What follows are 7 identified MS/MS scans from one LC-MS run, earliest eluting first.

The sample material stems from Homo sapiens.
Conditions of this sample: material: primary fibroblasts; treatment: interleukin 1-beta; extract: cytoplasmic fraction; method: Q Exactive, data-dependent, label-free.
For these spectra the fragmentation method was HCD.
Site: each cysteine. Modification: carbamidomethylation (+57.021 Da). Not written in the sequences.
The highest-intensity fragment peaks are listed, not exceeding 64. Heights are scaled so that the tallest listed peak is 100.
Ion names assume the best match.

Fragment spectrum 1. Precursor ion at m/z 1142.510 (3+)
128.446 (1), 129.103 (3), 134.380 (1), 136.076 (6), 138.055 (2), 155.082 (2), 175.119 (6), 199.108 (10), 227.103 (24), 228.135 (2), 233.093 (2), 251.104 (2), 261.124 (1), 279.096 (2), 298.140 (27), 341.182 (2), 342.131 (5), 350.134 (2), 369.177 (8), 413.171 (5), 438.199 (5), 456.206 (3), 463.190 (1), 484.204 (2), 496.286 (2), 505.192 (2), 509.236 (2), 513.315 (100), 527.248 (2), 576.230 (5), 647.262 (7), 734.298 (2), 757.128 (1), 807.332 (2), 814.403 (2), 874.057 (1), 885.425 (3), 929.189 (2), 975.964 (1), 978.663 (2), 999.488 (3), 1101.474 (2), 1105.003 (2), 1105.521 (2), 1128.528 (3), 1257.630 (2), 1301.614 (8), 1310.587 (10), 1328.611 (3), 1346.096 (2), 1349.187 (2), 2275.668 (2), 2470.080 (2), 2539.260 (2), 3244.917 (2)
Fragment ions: 175.12 -> y1, 513.32 -> y5, 814.40 -> y8, 885.43 -> y9, 999.49 -> y10, 1128.53 -> y11, 975.96 -> y19^2+, 1310.59 -> y26^2+, 1346.10 -> y27^2+, 279.10 -> b2, 505.19 -> b4, 576.23 -> b5, 647.26 -> b6, 734.30 -> b7, 496.29 -> y5-NH3, 251.10 -> a2, 155.08 -> int(PG), 199.11 -> int(PE-CO), 227.10 -> int(PE), 298.14 -> int(PEA), 342.13 -> int(DPE), 369.18 -> int(PEAA), 456.21 -> int(PEAAS), 527.25 -> int(PEAASA), 136.08 -> immonium Y
Top candidate: YDPEAASAPGSGNPCHEASAAQKENAGEDPGLAR selected as M+1 - high
Matched intensity: 78%

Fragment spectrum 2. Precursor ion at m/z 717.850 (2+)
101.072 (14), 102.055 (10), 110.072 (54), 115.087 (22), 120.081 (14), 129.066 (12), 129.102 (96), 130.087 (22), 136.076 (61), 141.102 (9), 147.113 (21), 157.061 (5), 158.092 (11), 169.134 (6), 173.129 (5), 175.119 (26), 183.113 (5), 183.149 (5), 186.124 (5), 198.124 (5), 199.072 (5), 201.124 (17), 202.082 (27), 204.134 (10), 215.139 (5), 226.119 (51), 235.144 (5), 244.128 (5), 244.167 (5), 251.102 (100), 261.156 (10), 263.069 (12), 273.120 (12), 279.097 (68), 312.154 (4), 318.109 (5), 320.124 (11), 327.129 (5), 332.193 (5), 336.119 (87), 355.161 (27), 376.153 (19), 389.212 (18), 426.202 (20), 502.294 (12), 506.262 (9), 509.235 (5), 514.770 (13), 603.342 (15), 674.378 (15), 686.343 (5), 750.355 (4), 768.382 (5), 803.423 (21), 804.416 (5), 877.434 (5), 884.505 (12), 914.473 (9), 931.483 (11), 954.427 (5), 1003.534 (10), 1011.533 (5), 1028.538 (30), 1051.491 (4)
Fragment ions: 147.11 -> y1, 261.16 -> y2, 332.19 -> y3, 389.21 -> y4, 502.29 -> y5, 603.34 -> y6, 674.38 -> y7, 803.42 -> y8, 931.48 -> y9, 1028.54 -> y10, 514.77 -> y10^2+, 279.10 -> b2, 336.12 -> b3, 129.10 -> y1-H2O, 130.09 -> y1-NH3, 244.13 -> y2-NH3, 506.26 -> y10-NH3^2+, 318.11 -> b3-H2O, 251.10 -> a2, 129.07 -> int(GA), 198.12 -> int(PQ-CO), 215.14 -> int(TL), 226.12 -> int(PQ), 355.16 -> int(PQE), 101.07 -> immonium Q, 102.06 -> immonium E, 136.08 -> immonium Y
Top candidate: DYGAPQEATLGANK - very high
Matched intensity: 66%

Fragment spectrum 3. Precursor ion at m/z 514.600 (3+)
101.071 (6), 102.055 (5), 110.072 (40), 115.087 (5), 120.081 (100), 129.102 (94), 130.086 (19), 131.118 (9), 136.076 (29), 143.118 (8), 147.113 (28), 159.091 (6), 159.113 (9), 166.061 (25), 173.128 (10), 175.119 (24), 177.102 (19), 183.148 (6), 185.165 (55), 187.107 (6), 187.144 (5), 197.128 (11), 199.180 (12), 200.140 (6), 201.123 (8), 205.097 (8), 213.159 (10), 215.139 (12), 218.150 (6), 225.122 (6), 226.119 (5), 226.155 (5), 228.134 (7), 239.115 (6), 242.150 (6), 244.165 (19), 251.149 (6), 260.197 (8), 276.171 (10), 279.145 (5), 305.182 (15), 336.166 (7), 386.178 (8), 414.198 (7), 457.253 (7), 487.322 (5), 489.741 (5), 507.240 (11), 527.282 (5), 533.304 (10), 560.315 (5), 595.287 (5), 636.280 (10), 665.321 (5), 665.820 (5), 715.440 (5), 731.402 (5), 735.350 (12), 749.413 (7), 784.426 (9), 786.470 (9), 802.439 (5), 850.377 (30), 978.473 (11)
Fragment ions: 147.11 -> y1, 218.15 -> y2, 305.18 -> y3, 507.24 -> y5, 636.28 -> y6, 735.35 -> y7, 850.38 -> y8, 978.47 -> y9, 489.74 -> y9^2+, 665.32 -> y12^2+, 213.16 -> b2, 129.10 -> y1-H2O, 130.09 -> y1-NH3, 200.14 -> y2-H2O, 201.12 -> y2-NH3, 185.17 -> a2, 102.06 -> immonium E, 120.08 -> immonium F, 665.82 -> y12^2+ 13C
Top candidate: VIGFFKDVESDSAK - very high
Matched intensity: 50%

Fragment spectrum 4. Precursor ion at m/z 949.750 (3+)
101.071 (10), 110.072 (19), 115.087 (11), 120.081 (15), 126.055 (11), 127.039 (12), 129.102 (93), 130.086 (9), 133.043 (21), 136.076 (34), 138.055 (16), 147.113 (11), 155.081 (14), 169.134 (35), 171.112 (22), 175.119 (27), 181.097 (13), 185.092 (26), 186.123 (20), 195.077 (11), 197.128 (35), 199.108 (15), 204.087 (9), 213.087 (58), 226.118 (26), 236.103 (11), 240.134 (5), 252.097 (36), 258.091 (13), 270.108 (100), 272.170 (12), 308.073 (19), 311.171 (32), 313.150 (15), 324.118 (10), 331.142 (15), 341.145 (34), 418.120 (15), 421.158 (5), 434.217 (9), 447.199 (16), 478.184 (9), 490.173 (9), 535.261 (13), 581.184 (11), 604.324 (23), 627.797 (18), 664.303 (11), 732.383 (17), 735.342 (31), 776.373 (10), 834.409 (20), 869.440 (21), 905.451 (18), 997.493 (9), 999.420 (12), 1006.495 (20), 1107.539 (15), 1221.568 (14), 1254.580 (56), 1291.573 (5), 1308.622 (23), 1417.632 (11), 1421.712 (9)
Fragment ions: 175.12 -> y1, 434.22 -> y3, 604.32 -> y5, 732.38 -> y6, 869.44 -> y7, 997.49 -> y8, 1254.58 -> y10, 627.80 -> y10^2+, 1417.63 -> y11, 999.42 -> y15^2+, 213.09 -> b2, 270.11 -> b3, 341.15 -> b4, 195.08 -> b2-H2O, 252.10 -> b3-H2O, 185.09 -> a2, 313.15 -> a4, 226.12 -> int(PGA), 311.17 -> int(PVN), 331.14 -> int(GIC), 418.12 -> int(PCC), 581.18 -> int(PCCY), 101.07 -> immonium Q, 110.07 -> immonium H, 133.04 -> immonium C(cam), 136.08 -> immonium Y
Top candidate: DPGAPTPVNPCCYYPCQHQGICVR selected as M+1 - high
Matched intensity: 51%

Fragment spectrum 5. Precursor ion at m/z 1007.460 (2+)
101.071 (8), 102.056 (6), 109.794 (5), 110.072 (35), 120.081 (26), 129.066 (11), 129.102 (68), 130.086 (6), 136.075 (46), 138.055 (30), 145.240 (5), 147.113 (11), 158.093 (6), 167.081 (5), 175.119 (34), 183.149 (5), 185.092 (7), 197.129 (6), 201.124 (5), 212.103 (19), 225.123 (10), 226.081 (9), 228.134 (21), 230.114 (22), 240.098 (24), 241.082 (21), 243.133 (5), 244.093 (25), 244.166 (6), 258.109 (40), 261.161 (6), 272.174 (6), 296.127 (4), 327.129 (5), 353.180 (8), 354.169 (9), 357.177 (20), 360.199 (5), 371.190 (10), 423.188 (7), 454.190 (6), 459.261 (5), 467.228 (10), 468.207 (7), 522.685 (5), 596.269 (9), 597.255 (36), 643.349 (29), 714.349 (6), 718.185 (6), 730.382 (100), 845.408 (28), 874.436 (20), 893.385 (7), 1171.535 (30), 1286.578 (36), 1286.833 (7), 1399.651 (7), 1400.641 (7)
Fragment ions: 175.12 -> y1, 360.20 -> y3, 459.26 -> y4, 643.35 -> y6, 730.38 -> y7, 845.41 -> y8, 1171.54 -> y10, 1286.58 -> y11, 1399.65 -> y12, 258.11 -> b2, 371.19 -> b3, 158.09 -> y1-NH3, 240.10 -> b2-H2O, 241.08 -> b2-NH3, 353.18 -> b3-H2O, 354.17 -> b3-NH3, 467.23 -> b4-H2O, 468.21 -> b4-NH3, 596.27 -> b5-H2O, 597.26 -> b5-NH3, 101.07 -> a1, 230.11 -> a2, 167.08 -> int(SP-H2O), 185.09 -> int(SP), 225.12 -> int(EL-H2O), 226.08 -> int(NE-H2O), 228.13 -> int(LN), 243.13 -> int(EL), 244.09 -> int(NE), 357.18 -> int(ELN), 102.06 -> immonium E, 136.08 -> immonium Y
Top candidate: QELNELDYYDSPSVNAR selected as M+1 - high
Matched intensity: 66%

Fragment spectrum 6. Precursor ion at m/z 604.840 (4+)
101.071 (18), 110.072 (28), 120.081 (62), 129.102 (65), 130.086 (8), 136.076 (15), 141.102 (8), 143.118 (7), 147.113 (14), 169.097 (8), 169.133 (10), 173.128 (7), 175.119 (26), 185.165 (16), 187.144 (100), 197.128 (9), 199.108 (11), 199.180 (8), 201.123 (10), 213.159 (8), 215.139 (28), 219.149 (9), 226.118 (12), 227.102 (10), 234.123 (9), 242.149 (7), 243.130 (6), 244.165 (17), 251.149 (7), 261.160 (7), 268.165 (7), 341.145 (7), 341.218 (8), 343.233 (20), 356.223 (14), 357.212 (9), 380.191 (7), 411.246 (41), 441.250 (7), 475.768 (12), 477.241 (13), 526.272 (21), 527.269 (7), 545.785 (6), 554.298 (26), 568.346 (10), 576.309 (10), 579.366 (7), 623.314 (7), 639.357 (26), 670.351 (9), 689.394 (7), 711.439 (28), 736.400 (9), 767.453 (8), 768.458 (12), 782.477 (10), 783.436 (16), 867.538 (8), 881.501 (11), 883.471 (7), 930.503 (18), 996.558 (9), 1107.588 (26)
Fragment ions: 175.12 -> y1, 411.25 -> y3, 526.27 -> y4, 639.36 -> y5, 767.45 -> y6, 881.50 -> y7, 441.25 -> y7^2+, 1107.59 -> y9, 554.30 -> y9^2+, 215.14 -> b2, 475.77 -> b8^2+, 545.79 -> y9-NH3^2+, 197.13 -> b2-H2O, 187.14 -> a2, 199.11 -> int(PE-CO), 227.10 -> int(PE), 251.15 -> int(IH), 261.16 -> int(LF), 341.15 -> int(PEN), 357.21 -> int(IKD), 380.19 -> int(IHE), 110.07 -> immonium H, 120.08 -> immonium F
Top candidate: TIIKDIHELFVPENKLDHVR - high
Matched intensity: 50%

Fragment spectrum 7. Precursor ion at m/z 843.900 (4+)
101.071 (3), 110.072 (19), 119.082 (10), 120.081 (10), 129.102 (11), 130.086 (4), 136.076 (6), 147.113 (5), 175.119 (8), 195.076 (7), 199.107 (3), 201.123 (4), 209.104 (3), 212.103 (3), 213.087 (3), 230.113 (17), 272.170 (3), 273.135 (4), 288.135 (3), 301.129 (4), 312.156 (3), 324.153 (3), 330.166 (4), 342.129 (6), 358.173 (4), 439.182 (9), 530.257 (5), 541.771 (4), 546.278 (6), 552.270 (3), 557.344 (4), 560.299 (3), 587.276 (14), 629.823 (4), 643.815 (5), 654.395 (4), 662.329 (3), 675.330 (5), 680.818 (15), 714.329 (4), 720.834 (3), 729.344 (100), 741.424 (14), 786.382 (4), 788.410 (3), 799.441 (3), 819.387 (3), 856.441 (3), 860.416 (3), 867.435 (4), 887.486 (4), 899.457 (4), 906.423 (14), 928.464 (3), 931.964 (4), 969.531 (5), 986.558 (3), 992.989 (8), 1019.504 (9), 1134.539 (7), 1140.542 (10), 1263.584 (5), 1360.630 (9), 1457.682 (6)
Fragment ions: 175.12 -> y1, 546.28 -> y4, 819.39 -> y6, 906.42 -> y7, 1019.50 -> y8, 1134.54 -> y9, 1263.58 -> y10, 1360.63 -> y11, 680.82 -> y11^2+, 1457.68 -> y12, 729.34 -> y12^2+, 720.83 -> y12-NH3^2+, 199.11 -> int(TP), 201.12 -> int(IS), 212.10 -> int(TQ-H2O), 230.11 -> int(TQ), 273.14 -> int(WN-CO), 301.13 -> int(WN), 324.15 -> int(PPE), 342.13 -> int(PED), 439.18 -> int(PPED), 552.27 -> int(PPEDI), 101.07 -> immonium Q, 120.08 -> immonium F
Top candidate: [+42.0106]-WDLNNFATPMTPGAKTQPPEDISCIAWNR - high
Matched intensity: 54%